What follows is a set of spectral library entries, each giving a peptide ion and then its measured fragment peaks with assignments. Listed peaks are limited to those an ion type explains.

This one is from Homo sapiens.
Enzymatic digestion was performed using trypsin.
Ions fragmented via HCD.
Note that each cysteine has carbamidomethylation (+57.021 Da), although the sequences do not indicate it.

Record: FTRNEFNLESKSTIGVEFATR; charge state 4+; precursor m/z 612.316
494.27 (100) y_4
623.32 (98) y_5
347.20 (51) y_3
120.08 (50) immonium F
779.41 (46) y_7
129.10 (33) internal-GV-28
909.42 (31) b_7
648.31 (26) b_5
1151.55 (25) b_9
276.17 (23) y_2
175.12 (19) y_1
605.30 (17) y_5-18
795.38 (15) b_6
1022.51 (14) b_8
1080.57 (13) y_10
1238.59 (13) b_10
231.11 (11) b_2-18
769.39 (11) b_13-18^2 13C
722.39 (10) y_6
768.88 (10) b_13-18^2
863.44 (9) b_15^2 13C
216.13 (9) internal-SK
854.43 (8) b_15-17^2
703.86 (8) y_13-18^2
862.94 (8) b_15^2
455.22 (7) b_7^2
712.87 (7) y_13^2
247.64 (7) y_4^2
993.54 (6) y_9
853.94 (6) b_15-18^2
157.10 (6) internal-GV
620.32 (6) a_5
259.14 (6) y_2-17
Estimated probability: 0.99